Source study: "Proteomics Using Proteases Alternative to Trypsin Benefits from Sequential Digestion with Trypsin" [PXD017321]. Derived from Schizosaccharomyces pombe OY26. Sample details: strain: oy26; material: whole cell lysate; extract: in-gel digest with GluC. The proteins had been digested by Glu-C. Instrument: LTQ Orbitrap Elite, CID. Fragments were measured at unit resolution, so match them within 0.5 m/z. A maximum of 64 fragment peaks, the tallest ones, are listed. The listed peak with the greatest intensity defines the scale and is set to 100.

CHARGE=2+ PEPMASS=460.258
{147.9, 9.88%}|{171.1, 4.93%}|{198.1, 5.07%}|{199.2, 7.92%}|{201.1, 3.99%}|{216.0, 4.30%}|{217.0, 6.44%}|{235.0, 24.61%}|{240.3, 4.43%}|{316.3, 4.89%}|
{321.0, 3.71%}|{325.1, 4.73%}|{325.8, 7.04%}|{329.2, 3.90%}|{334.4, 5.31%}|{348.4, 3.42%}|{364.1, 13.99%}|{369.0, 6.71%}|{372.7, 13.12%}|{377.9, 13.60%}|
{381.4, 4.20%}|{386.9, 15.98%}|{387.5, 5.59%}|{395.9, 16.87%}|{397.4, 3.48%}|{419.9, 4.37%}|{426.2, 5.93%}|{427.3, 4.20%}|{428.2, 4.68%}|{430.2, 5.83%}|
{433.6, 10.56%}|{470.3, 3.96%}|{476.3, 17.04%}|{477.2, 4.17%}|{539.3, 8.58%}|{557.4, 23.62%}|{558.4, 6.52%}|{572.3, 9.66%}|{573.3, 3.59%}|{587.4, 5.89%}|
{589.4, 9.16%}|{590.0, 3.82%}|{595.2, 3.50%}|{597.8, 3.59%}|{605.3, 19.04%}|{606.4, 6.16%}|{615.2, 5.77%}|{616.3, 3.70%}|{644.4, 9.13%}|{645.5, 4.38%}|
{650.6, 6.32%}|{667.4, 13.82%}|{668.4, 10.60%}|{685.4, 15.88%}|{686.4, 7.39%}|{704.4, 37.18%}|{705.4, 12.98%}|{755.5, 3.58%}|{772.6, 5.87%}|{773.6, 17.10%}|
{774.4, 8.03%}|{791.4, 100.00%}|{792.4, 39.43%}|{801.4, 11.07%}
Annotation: 791.4 -> y7, 792.4 -> y7 iso1, 704.4 -> y6, 235.0 -> y2, 605.3 -> y5, 476.3 -> y4, 386.9 -> b7 2+, 685.4 -> b6, 667.4 -> b6-H2O, 705.4 -> y6 iso1, 572.3 -> b5, 199.2 -> b2-NH3, 217.0 -> y2-H2O, 606.4 -> y5 iso1, 426.2 -> b4-H2O, 587.4 -> y5-H2O, 772.6 -> b7, 198.1 -> b2-H2O, 216.0 -> b2, 477.2 -> y4 iso1, 573.3 -> b5 iso1, 755.5 -> b7-NH3
Possible identities:
1) KSVEKLSE (prob. 99%)
Formula: C39H70N10O15
Theoretical neutral mass: 918.5022 Da
Measured neutral mass: 918.501 Da